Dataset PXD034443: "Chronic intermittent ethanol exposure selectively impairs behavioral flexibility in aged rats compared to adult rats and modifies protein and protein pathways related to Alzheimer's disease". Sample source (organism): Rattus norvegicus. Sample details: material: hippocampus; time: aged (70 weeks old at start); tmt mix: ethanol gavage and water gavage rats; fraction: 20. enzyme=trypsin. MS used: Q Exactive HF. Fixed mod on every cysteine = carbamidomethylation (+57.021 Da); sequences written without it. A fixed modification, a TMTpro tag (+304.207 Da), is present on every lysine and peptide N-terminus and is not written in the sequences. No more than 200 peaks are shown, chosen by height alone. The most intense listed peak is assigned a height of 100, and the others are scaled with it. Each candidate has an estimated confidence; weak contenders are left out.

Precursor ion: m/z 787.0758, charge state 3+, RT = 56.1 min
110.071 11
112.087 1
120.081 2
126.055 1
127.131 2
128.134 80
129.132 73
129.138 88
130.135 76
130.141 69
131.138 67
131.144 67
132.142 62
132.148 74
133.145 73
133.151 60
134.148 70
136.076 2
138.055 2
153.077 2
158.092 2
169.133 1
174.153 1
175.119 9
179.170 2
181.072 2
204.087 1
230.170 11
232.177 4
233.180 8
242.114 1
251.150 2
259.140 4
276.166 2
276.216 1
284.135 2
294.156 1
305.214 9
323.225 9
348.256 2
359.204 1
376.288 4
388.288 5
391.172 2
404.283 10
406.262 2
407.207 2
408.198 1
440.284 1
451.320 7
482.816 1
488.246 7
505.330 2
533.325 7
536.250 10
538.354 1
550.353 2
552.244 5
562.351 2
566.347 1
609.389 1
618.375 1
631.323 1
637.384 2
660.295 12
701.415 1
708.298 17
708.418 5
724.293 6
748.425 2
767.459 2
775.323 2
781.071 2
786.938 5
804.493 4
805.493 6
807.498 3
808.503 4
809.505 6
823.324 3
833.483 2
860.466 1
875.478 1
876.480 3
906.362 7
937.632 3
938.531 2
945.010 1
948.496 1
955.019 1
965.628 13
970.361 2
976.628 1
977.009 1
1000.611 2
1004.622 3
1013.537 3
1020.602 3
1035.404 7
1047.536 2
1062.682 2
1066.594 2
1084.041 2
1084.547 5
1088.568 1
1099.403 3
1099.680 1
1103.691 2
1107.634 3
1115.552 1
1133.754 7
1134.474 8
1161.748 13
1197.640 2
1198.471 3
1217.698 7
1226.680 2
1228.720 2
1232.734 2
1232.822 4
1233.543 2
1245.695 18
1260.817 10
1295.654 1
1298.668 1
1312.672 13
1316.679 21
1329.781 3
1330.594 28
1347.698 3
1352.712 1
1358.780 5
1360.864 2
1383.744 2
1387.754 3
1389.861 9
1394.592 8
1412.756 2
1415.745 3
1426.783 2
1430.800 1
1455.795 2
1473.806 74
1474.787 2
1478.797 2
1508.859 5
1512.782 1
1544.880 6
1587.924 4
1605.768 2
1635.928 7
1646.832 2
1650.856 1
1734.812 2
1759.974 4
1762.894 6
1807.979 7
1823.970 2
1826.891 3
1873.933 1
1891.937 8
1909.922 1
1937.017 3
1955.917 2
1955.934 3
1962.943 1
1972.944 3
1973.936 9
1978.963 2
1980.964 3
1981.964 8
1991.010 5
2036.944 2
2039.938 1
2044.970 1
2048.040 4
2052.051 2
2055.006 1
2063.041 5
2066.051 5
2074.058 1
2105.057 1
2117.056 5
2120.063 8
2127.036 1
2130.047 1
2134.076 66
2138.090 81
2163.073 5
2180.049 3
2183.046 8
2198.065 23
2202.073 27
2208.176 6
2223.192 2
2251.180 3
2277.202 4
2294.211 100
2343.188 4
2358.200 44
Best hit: VEKPVVEM(ox)DGDEMTR, 0.98
Modified residues: oxidation on M8 | Explained intensity: 56% | Backbone bonds with an ion: 13 of 14 | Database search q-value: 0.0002 | Order taken from the database: G10-D11
Peaks accounted for:
- 175.119: y1
- 276.166: y2
- 407.207: y3
- 536.250: y4
- 708.298: y6
- 823.324: y7
- 970.361: y8
- 1099.403: y9
- 1198.471: y10
- 1394.592: y12
- 1826.891: y13
- 1955.934: y14
- 404.283: b1
- 533.325: b2
- 965.628: b3
- 1062.682: b4
- 1161.748: b5
- 1260.817: b6
- 1389.861: b7
- 1823.970: b11
- 977.009: b12²⁺
- 158.092: y1-NH3
- 259.140: y2-NH3
- 906.362: y8-CH4SO
- 1035.404: y9-CH4SO
- 1134.474: y10-CH4SO
- 1233.543: y11-CH4SO
- 1330.594: y12-CH4SO
- 1762.894: y13-CH4SO
- 1891.937: y14-CH4SO
- 1587.924: b9-CH4SO
- 1759.974: b11-CH4SO
- 2066.051: b13-H2O
- 1084.041: b14-H2O²⁺
- 1084.547: b14-NH3²⁺
- 376.288: a1
- 505.330: a2
- 937.632: a3
- 1133.754: a5
- 1232.822: a6
- 781.071: precursor-H2O³⁺
- 112.087: imm R-NH3
- 305.214: whole tag
- 127.131: reporter ion
- 128.134: reporter ion
- 129.132: reporter ion
- 129.138: reporter ion
- 130.135: reporter ion
- 130.141: reporter ion
- 131.138: reporter ion
- 131.144: reporter ion
- 132.142: reporter ion
- 132.148: reporter ion
- 133.145: reporter ion
- 133.151: reporter ion
- 134.148: reporter ion